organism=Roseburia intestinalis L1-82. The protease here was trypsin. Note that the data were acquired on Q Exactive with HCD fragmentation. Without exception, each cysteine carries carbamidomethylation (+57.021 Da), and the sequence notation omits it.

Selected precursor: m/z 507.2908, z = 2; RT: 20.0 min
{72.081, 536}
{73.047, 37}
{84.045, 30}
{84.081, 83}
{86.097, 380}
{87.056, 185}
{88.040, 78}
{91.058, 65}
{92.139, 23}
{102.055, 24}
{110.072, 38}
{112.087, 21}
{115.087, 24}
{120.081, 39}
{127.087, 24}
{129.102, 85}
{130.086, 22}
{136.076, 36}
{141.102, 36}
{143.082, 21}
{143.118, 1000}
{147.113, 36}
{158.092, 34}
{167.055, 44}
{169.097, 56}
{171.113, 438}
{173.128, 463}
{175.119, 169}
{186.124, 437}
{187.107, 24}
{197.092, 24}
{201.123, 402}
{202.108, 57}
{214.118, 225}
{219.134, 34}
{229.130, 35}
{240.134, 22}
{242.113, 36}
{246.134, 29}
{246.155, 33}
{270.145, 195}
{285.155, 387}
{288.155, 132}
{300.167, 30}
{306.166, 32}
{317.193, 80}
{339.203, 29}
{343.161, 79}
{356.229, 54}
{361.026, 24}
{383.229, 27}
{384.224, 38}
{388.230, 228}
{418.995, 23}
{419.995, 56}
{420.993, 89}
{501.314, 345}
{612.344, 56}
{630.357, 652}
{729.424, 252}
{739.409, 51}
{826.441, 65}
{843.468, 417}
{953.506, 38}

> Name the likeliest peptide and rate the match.
- AVNVELAAAR	99%

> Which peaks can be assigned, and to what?
72.08 imm. V
84.05 imm. E-H2O
86.10 imm. L/I
87.06 imm. N
102.06 imm. E
112.09 imm. R-NH3
115.09 int AA-CO
143.08 int AA
143.12 a2
158.09 y1-NH3
171.11 b2
175.12 y1
186.12 int VN-CO
214.12 int VN
229.13 y2-NH3
246.16 y2
285.16 b3
300.17 y3-NH3
317.19 y3
343.16 int NVE
356.23 a4
384.22 b4
388.23 y4
501.31 y5
612.34 y6-H2O
630.36 y6
729.42 y7
826.44 y8-NH3
843.47 y8

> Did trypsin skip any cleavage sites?
Missed cleavages: none.

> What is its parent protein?
VanW-like protein (vanW_2, C7G5X1), residues 164 to 173.

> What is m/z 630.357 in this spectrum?
m/z 630.357: y6, the last 6 residues (ELAAAR), charge 1+.

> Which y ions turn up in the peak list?
y1, y2, y3, y4, y5, y6, y7 and y8.